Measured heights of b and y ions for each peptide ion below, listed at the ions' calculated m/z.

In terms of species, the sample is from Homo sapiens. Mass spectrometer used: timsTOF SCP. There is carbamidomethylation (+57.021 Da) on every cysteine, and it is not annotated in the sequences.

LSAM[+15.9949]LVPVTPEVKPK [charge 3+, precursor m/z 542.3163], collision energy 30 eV
349.216,93.70 [y6++]|399.740,60.21 [y7++]|419.196,37.87 [b4]|471.329,34.47 [y4]
497.800,33.01 [y9++]|532.280,34.47 [b5]|547.334,72.80 [y10++]|600.372,27.17 [y5]
631.348,100.00 [b6]|697.424,54.35 [y6]|728.401,50.98 [b7]|798.472,52.44 [y7]
827.470,30.10 [b8]|897.540,56.30 [y8]|994.593,43.21 [y9]

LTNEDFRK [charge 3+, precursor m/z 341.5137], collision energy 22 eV
303.214,46.83 [y2]|404.701,100.00 [y6++]|450.282,32.96 [y3]|455.225,62.45 [y7++]
565.309,68.21 [y4]|694.352,50.29 [y5]

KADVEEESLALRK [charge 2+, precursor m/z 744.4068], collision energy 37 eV
315.166,75.20 [b3]|414.235,69.43 [b4]|416.298,66.11 [y3]|487.335,77.69 [y4]
543.277,29.76 [b5]|600.419,52.05 [y5]|672.320,52.88 [b6]|945.536,100.00 [y8]
1074.579,64.45 [y9]|1173.647,35.55 [y10]|1341.701,34.72 [b12]

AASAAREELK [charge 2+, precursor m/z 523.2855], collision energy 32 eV
260.197,100.00 [y2]|389.239,74.80 [y3]|528.289,43.70 [b6]|657.331,67.43 [b7]
674.383,70.36 [y5]|745.420,81.49 [y6]|786.374,85.94 [b8]|816.457,20.00 [y7]
899.458,33.33 [b9]|903.489,70.36 [y8]|974.527,46.66 [y9]

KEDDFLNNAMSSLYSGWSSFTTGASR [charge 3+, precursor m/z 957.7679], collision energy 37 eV
262.151,32.91 [y2]|318.137,46.19 [b5++]|333.188,79.74 [y3]|390.210,100.00 [y4]
457.222,61.38 [y9++]|488.199,73.44 [b4]|488.722,60.11 [b8++]|491.257,55.08 [y5]
589.761,46.83 [b10++]|592.305,74.71 [y6]|622.289,80.37 [y12++]|635.267,41.77 [b5]
676.793,44.31 [b12++]|733.335,67.72 [b13++]|739.373,41.14 [y7]|748.351,61.38 [b6]
760.362,70.90 [y14++]|803.878,39.87 [y15++]|814.867,87.35 [b14++]|826.405,50.63 [y8]
858.383,39.87 [b15++]|913.437,45.58 [y9]|948.433,48.73 [y18++]|976.437,58.84 [b8]
979.933,74.71 [b17++]|1047.474,27.22 [b9]|1062.476,46.83 [y20++]|1066.965,56.35 [b19++]
1099.517,33.54 [y10]|1156.538,55.08 [y11]|1243.570,44.95 [y12]|1307.579,67.72 [y24++]
1406.634,31.01 [y13]

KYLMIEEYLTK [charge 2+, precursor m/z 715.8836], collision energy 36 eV
248.160,72.51 [y2]|292.166,68.31 [b2]|361.245,50.83 [y3]|405.250,100.00 [b3]
524.308,60.01 [y4]|536.290,79.15 [b4]|653.350,55.81 [y5]|778.417,44.17 [b6]
782.393,59.18 [y6]|895.477,36.67 [y7]|1026.518,85.01 [y8]|1070.523,47.51 [b8]
1139.602,23.33 [y9]|1302.665,35.84 [y10]

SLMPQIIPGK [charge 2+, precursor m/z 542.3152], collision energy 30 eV
301.187,76.71 [y3]|414.271,72.41 [y4]|527.355,26.73 [y5]|557.275,79.30 [b5]
655.414,100.00 [y6]|752.466,98.29 [y7]|783.443,53.47 [b7]|883.507,48.27 [y8]

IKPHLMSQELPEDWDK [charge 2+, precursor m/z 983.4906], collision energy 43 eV
448.219,43.95 [y3]|563.246,52.29 [y4]|589.382,78.03 [b5]|720.423,46.22 [b6]
789.341,62.89 [y6]|902.425,39.40 [y7]|1177.640,100.00 [b10]

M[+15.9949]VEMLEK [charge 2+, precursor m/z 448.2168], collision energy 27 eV
276.155,71.24 [y2]|376.154,71.92 [b3]|389.239,58.25 [y3]|507.194,63.33 [b4]
520.280,75.54 [y4]|649.323,100.00 [y5]|748.391,87.06 [y6]|749.321,53.96 [b6]

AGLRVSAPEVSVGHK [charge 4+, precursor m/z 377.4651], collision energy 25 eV
284.172,38.53 [y2]|341.193,43.90 [y3]|376.724,60.01 [b8++]|398.251,34.64 [b4]
426.732,52.69 [y8++]|440.262,36.11 [y4]|490.780,66.85 [b10++]|497.319,39.99 [b5]
527.294,89.75 [y5]|584.352,100.00 [b6]|626.362,75.59 [y6]|655.389,54.15 [b7]
755.405,39.99 [y7]|881.484,40.48 [b9]

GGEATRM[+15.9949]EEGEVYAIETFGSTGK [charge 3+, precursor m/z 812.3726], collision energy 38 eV
305.182,47.27 [y3]|416.178,22.89 [b5]|449.235,50.24 [y5]|517.714,79.59 [b10++]
582.235,100.00 [b11++]|587.293,34.81 [y11++]|596.304,33.33 [y6]|631.770,49.24 [b12++]
697.352,42.29 [y7]|713.301,73.63 [b13++]|719.314,23.88 [b7]|748.820,66.16 [b14++]
826.394,31.84 [y8]|848.357,35.33 [b8]|939.478,26.86 [y9]|977.399,39.79 [b9]
1010.515,34.33 [y10]|1173.579,46.26 [y11]|1262.532,23.88 [b12]

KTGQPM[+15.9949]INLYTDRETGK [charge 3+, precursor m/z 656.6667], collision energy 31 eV
295.666,70.12 [y5++]|305.182,51.03 [y3]|330.163,100.00 [b6++]|353.180,41.24 [y6++]
386.705,51.03 [b7++]|415.230,54.64 [b4]|434.225,56.20 [y4]|443.726,62.35 [b8++]
485.235,39.18 [y8++]|500.268,62.35 [b9++]|512.283,25.27 [b5]|541.777,47.95 [y9++]
590.326,51.56 [y5]|598.799,46.90 [y10++]|655.341,86.62 [y11++]|659.318,29.91 [b6]
705.353,47.95 [y6]|772.402,34.01 [b7]|777.385,87.11 [y13++]|806.400,64.45 [y7]
832.409,84.52 [b14++]|869.925,55.66 [y15++]|882.933,43.31 [b15++]|886.445,22.68 [b8]
911.444,4.64 [b16++]|920.449,47.95 [y16++]|969.464,26.81 [y8]|1082.548,28.86 [y9]
1162.593,6.70 [b10]|1196.591,12.37 [y10]

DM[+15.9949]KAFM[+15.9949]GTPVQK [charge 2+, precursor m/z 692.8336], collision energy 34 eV
275.171,37.16 [y2]|374.240,50.83 [y3]|462.202,51.90 [b4]|471.293,56.84 [y4]
572.340,32.79 [y5]|629.362,34.96 [y6]|776.397,39.89 [y7]|923.466,100.00 [y8]
994.503,26.22 [y9]|1110.496,49.17 [b10]